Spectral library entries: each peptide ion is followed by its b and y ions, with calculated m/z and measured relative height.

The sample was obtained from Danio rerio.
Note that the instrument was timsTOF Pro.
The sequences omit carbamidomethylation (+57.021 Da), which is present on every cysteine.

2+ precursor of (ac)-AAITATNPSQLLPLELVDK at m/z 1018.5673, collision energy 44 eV
1566.874	25.3 y14
1465.826	11.4 y13
1351.783	31.6 y12
1254.730	60.7 y11
1223.663	11.4 b12
1167.698	45.6 y10
1110.579	15.2 b11
1039.640	45.6 y9
997.495	16.5 b10
926.556	49.4 y8
813.472	41.8 y7
782.404	11.4 b8
716.419	29.1 y6
685.352	53.2 b7
603.335	100.0 y5
571.309	68.4 b6
474.292	36.7 y4
470.261	63.3 b5
399.224	13.9 b4
361.208	68.4 y3
298.176	65.8 b3
262.140	91.2 y2

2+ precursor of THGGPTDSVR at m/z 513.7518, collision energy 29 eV
925.449	15.1 y9
852.385	6.8 b9
788.390	100.0 y8
731.368	28.0 y7
674.347	35.6 y6
666.284	6.8 b7
577.294	8.3 y5
476.246	6.8 y4
361.219	28.8 y3
353.157	10.6 b4
296.135	23.5 b3
239.114	37.1 b2

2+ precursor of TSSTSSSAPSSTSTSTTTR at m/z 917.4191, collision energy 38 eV
1659.719	6.8 b18
1283.607	21.9 y13
1196.575	29.4 y12
1125.538	100.0 y11
1081.464	13.0 b12
1028.485	6.2 y10
941.453	31.5 y9
893.385	15.1 b10
854.421	19.9 y8
806.353	37.7 b9
753.374	39.0 y7
709.300	91.8 b8
666.342	26.7 y6
638.263	26.7 b7
565.294	22.6 y5
551.231	9.6 b6
478.262	17.8 y4
464.199	14.4 b5
377.214	26.0 y3
377.167	19.9 b4
276.167	35.6 y2
276.119	38.4 b3

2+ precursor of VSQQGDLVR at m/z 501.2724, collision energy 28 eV
902.469	12.0 y8
815.437	51.8 y7
687.378	77.1 y6
615.273	30.1 b6
559.320	100.0 y5
502.298	34.9 y4
443.225	74.7 b4
387.271	84.3 y3
274.187	14.5 y2

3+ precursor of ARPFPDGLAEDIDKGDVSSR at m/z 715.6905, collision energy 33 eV
1291.612	21.7 y12
1220.575	10.9 y11
1169.559	28.3 b11
1091.533	26.1 y10
1054.532	13.0 b10
985.976	9.8 b19^2
976.506	52.2 y9
959.463	40.2 y18^2
925.489	42.4 b9
863.422	35.9 y8
854.452	45.7 b8
849.410	46.7 b16^2
837.402	53.3 y16^2
791.897	42.4 b15^2
748.395	45.7 y7
741.368	70.7 b7
731.363	27.2 y14^2
702.852	48.9 y13^2
684.346	9.8 b6
646.310	42.4 y12^2
620.300	100.0 y6
610.791	35.9 y11^2
585.283	32.6 b11^2
563.278	35.9 y5
546.270	22.8 y10^2
527.769	52.2 b10^2
488.757	53.3 y9^2
472.267	12.0 b4
463.248	69.6 b9^2
448.251	59.8 y4
432.215	58.7 y8^2
427.730	71.7 b8^2
374.701	60.9 y7^2
262.151	79.3 y2

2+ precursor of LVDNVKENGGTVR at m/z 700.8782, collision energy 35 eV
1188.597	28.8 y11
959.527	26.2 y9
860.458	31.2 y8
732.363	48.8 y7
603.321	27.5 y6
541.298	100.0 b5
489.278	65.0 y5
442.230	48.8 b4

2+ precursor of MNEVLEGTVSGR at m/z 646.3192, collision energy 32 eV
1046.548	31.8 y10
973.466	31.8 b9
917.505	87.9 y9
818.437	21.2 y8
773.350	31.8 b7
716.328	56.1 b6
705.353	45.5 y7
587.286	100.0 b5
576.310	77.3 y6
519.289	13.6 y5
474.202	47.0 b4
375.133	71.2 b3

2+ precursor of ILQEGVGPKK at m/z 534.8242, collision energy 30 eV
955.557	24.5 y9
842.473	42.6 y8
794.441	24.5 b8
714.414	38.7 y7
697.388	28.4 b7
585.372	100.0 y6
528.350	29.7 y5
484.277	16.8 b4
429.282	100.0 y4
372.261	29.0 y3
355.234	23.9 b3
275.208	29.7 y2
227.175	7.7 b2

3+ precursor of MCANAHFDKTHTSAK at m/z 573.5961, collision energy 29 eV
1171.585	14.4 y10
1034.526	6.2 y9
887.458	25.3 y8
794.370	55.5 y14^2
786.838	25.3 b14^2
772.431	30.8 y7
714.355	100.0 y13^2
685.254	12.3 b6
678.836	51.4 y12^2
644.336	37.7 y6
621.815	34.3 y11^2
586.296	33.6 y10^2
548.196	24.0 b5
543.289	14.4 y5
517.767	20.5 y9^2
444.233	31.5 y8^2
406.230	22.6 y4
386.719	30.1 y7^2
363.116	14.4 b3
343.131	41.8 b6^2
305.182	9.6 y3
292.078	27.4 b2

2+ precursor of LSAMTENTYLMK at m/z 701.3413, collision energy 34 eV
1288.591	60.4 y11
1255.570	51.2 b11
1201.559	10.5 y10
1130.522	16.3 y9
1011.445	12.8 b9
999.482	58.2 y8
898.434	31.4 y7
848.382	31.4 b8
769.391	47.7 y6
747.334	41.9 b7
655.348	100.0 y5
633.291	38.4 b6
554.301	27.9 y4
504.249	41.9 b5
403.201	31.4 b4
391.237	46.5 y3
278.153	44.2 y2
272.160	57.0 b3

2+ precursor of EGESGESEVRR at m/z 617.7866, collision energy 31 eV
1060.454	100.0 b10
919.459	71.4 y8
832.427	16.1 y7
805.285	39.3 b8
775.406	62.5 y6
646.363	16.1 y5
589.210	23.2 b6
559.331	71.4 y4
460.167	50.0 b5
430.288	57.1 y3
403.146	19.6 b4
316.114	78.6 b3

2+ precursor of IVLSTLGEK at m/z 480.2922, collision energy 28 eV
846.493	9.3 y8
813.472	3.1 b8
747.425	100.0 y7
634.341	41.0 y6
547.309	12.3 y5
446.261	16.6 y4
413.276	3.6 b4
333.177	32.5 y3
326.244	4.1 b3
276.155	5.8 y2
213.160	4.7 b2

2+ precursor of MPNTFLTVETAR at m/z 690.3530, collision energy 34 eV
1151.605	31.8 y10
1037.563	34.5 y9
1033.502	19.1 b9
936.515	43.6 y8
904.460	11.8 b8
789.446	47.3 y7
704.344	9.1 b6
676.362	100.0 y6
591.260	20.0 b5
575.315	35.4 y5
476.246	75.4 y4
444.191	42.7 b4
347.204	58.2 y3
343.143	59.1 b3
246.156	61.8 y2
229.101	48.2 b2